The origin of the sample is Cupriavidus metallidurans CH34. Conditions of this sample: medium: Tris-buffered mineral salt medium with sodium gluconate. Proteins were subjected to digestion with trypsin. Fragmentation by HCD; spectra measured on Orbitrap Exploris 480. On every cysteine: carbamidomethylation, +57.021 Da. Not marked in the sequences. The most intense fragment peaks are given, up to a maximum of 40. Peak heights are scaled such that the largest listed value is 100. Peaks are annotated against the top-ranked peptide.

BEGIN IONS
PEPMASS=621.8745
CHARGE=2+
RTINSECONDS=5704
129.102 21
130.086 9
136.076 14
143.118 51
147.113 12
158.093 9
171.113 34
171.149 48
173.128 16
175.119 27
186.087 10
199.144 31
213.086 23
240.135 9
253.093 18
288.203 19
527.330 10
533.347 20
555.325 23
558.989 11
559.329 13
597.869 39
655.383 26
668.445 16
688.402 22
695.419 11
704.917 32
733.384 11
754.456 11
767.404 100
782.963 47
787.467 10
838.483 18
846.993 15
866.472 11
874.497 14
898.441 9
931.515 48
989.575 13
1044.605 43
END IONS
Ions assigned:
171.149,a2
931.515,y9
1044.605,y10
199.144,b2
175.119,y1
688.402,y6
874.497,y8
787.467,y7
158.093,y1-NH3
Possible peptides:
1) VVLGSVAETLVR (confidence 99%)
Molecular formula: C55H99N15O17; Precursor mass error: +0.1 ppm; Bond coverage: 6 of 11; Protein match: Universal stress protein (uspA9, Q1LF16); Species: Cupriavidus metallidurans; Measured neutral mass: 1241.734 Da; Order not shown by the fragments: A7-V11